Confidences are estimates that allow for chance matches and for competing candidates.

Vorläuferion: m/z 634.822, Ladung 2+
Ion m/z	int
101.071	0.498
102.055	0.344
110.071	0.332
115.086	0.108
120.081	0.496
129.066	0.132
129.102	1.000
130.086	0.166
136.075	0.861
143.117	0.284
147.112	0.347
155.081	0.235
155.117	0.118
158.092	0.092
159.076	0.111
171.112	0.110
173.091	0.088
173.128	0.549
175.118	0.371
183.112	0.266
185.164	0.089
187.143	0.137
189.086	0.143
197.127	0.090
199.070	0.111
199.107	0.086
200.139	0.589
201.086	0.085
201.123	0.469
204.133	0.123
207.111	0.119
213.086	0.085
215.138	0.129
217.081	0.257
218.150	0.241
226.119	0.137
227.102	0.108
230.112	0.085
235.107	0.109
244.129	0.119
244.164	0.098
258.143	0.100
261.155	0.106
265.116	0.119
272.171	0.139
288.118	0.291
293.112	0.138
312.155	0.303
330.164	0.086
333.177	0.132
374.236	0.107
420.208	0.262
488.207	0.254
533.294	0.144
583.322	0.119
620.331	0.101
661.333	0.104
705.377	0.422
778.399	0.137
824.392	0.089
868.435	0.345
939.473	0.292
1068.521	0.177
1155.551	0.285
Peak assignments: immonium E at 102.06, y1-18 at 129.10, y1-17 at 130.09, immonium Y at 136.08, y1 at 147.11, a2 at 173.13, b2-18 at 183.11, y2-18 at 200.14, b2 at 201.12, y2 at 218.15, internal SEA at 288.12, b3-18 at 312.16, b3 at 330.16, y3 at 333.18, y4 at 420.21, y5 at 533.29, y7 at 705.38, y8 at 868.44, y9 at 939.47, y10 at 1068.52, y11 at 1155.55
Call: ISEAYATLSDAK (0.99)
PTMs: none
Chemical formula: C55H89N13O21
Monoisotopic mass: 1267.6296 Da
Matched intensity: 53%
Bonds covered: 10 of 11
Protein: J domain-containing protein (PTTT1_LOCUS27398, A0A8J9S8S2)
Protein's organism: Phaeodactylum tricornutum
Precursor neutral mass: 1267.629 Da
Stretches of unproven order: A6-T7

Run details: Species of origin: Phaeodactylum tricornutum. The sample: material: cells. Proteins were subjected to digestion with trypsin. Spectrometer: Q Exactive Plus.